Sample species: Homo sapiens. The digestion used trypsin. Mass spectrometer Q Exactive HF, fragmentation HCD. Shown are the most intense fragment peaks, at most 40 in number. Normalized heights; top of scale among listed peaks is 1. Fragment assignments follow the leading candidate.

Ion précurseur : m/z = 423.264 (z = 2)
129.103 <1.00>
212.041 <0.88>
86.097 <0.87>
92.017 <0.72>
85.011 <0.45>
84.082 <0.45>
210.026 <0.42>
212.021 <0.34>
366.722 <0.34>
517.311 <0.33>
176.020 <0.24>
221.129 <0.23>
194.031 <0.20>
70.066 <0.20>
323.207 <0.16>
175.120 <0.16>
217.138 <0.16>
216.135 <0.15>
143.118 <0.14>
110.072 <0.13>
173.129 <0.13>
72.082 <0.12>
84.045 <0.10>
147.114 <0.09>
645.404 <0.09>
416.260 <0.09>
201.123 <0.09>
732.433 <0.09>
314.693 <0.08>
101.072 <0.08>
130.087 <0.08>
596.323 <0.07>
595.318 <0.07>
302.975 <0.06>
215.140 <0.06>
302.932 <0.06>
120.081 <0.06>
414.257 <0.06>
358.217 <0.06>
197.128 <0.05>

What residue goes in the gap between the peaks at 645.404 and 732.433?
Gap: 87.029 | Match: serine (S) | Residue mass: 87.032

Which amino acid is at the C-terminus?
It is arginine (R).

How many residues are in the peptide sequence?
The peptide has 7 residues.

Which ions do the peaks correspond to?
y1 = 175.120; y3 = 416.260; y4 = 517.311; y5 = 645.404; y5^2+ = 323.207; y6 = 732.433; y6^2+ = 366.722; b2 = 201.123; y5-NH3^2+ = 314.693; a2 = 173.129; precursor-H2O^2+ = 414.257; Q-NH3 immonium = 84.045; K-NH3 immonium = 84.082; L/I immonium = 86.097; Q immonium = 101.072

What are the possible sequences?
ISKTLQR, probability 0.99

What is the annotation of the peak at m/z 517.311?
Identity of m/z 517.311: y4 - the last 4 residues (TLQR), charge 1+.

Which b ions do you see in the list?
b2.

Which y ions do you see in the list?
y1, y3, y4, y5 and y6.

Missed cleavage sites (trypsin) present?
1 skipped, after K3.